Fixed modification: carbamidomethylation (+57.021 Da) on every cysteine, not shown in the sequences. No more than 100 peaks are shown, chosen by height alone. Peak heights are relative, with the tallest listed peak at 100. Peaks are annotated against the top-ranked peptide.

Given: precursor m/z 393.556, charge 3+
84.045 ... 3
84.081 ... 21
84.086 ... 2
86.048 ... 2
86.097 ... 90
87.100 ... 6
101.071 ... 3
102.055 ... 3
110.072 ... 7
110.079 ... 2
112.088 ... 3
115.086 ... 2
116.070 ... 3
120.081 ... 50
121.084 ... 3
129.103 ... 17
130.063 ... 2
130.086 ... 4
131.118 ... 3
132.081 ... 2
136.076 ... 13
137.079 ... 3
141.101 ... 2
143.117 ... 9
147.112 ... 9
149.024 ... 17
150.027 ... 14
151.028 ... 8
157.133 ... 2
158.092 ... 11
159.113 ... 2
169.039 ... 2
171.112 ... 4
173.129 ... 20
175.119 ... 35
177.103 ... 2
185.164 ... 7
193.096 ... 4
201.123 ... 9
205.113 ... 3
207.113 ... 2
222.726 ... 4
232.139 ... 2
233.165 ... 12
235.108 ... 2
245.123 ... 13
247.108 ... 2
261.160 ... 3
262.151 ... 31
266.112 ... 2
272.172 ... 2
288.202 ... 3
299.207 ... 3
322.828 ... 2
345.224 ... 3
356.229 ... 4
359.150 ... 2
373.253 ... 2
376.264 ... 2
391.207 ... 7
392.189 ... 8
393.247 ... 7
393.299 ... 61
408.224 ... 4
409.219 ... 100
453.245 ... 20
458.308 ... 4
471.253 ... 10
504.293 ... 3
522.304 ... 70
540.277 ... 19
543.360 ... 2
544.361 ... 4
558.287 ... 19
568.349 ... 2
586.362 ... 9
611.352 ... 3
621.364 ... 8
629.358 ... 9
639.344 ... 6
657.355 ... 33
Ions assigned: 409.219 y3, 86.097 imm(L/I), 522.304 y4, 120.081 imm(F), 175.119 y1, 657.355 b7, 262.151 y2, 84.081 imm(K-NH3), 453.245 b5-H2O, 558.287 b6, 540.277 b6-H2O, 245.123 y2-NH3, 233.165 internal-IF-CO, 158.092 y1-NH3, 471.253 b5, 143.117 internal-GL-CO, 629.358 a7, 621.364 y5, 391.207 y3-H2O, 87.100 imm(L/I) isotope, 639.344 b7-H2O, 356.229 b4, 171.112 internal-GL, 261.160 internal-IF, 121.084 imm(F) isotope, 205.113 y3²⁺, 299.207 b3, 504.293 y4-H2O, 112.088 imm(R-NH3), 235.108 internal-FS, 207.113 internal-FS-CO, 141.101 b3-H2O²⁺
Sequence: KGLGN[+0.9840]SVIFSR
Assignment confidence: confident
Elemental formula: C52H87N15O16
Theoretical neutral mass: 1177.6455 Da
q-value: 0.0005
Source protein: Ribosomal eL28/Mak16 domain-containing protein (BJF96_g4611, A0A2J8DQP3)
Order not fixed by the main ion series: K1-L3

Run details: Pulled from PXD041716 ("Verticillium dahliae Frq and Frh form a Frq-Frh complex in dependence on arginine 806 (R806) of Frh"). Source species: Verticillium dahliae JR2. Sample details: strain: JR2; material: mycelium; medium: simulated xylem medium; time: 2 days; extract: GFP pull-down eluate. Proteolysis: trypsin. What were the spectra measured on? Q Exactive HF. Where isotope peaks gave a fragment's charge, it was converted to its singly charged m/z.